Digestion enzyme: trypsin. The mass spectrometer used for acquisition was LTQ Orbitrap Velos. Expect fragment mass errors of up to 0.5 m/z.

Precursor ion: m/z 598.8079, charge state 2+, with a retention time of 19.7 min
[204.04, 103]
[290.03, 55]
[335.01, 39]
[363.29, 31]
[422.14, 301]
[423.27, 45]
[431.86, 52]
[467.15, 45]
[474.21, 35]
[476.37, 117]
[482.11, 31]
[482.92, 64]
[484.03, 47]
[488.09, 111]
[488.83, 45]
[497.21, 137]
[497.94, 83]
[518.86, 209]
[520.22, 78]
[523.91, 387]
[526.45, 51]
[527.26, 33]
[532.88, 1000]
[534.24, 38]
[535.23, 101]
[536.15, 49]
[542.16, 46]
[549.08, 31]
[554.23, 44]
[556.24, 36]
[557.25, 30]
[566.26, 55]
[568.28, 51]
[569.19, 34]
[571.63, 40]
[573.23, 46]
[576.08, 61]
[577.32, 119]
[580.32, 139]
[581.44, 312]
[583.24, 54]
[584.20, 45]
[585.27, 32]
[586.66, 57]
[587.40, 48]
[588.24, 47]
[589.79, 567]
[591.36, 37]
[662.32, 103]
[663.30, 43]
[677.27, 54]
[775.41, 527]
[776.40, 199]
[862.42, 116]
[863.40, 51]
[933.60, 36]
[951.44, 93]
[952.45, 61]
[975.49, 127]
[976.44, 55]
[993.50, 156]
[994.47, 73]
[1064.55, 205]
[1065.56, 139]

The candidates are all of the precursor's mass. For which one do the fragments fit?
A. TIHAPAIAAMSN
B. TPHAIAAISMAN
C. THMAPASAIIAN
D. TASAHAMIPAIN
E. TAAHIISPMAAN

Candidate B. Matching the b and y ions to the spectrum gives 9 for A, 15 for B, 6 for C, 5 for D and 6 for E.

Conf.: confident
Ion assignments: 204.04 -> y2; 335.01 -> y3; 422.14 -> y4; 423.27 -> y4+i; 497.21 -> b10(2+); 520.22 -> b5; 523.91 -> b11-H2O(2+); 532.88 -> b11(2+); 535.23 -> y5; 573.23 -> b6-H2O; 589.79 -> p-H2O(2+); 591.36 -> b6; 662.32 -> b7; 663.30 -> b7+i; 677.27 -> y7; 775.41 -> b8; 776.40 -> b8+i; 862.42 -> b9; 863.40 -> b9+i; 975.49 -> b10-H2O; 976.44 -> b10-H2O+i; 993.50 -> b10; 994.47 -> b10+i; 1064.55 -> b11; 1065.56 -> b11+i